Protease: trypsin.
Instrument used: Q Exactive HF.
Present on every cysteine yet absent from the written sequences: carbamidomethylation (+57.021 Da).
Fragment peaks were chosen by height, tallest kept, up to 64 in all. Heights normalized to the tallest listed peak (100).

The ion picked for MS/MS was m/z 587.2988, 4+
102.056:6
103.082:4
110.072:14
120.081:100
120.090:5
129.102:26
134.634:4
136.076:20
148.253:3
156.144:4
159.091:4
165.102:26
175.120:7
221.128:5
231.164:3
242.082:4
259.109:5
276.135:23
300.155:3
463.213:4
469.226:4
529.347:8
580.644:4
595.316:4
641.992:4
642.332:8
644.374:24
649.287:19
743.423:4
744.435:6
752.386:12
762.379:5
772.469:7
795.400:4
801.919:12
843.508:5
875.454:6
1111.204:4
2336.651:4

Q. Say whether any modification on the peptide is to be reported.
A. Modifications to report: none.

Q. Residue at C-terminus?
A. That is arginine (R).

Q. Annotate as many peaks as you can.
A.
- y1 +R, 175.120
- y4 +LIQ, 529.347
- y5 +D, 644.374
- y6 +K, 772.469
- y7 +A, 843.508
- y13++, 752.386
- y14++ +V, 801.919
- y15+++ +H, 580.644
- y17+++ +PS, 641.992
- b2 +FQ, 276.135
- b2-NH3, 259.109
- imm(E), 102.056
- imm(H), 110.072
- imm(F), 120.081
- y17+++ iso1, 642.332

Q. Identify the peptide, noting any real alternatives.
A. FQFPSHVTDVSEEAKDLIQR 0.99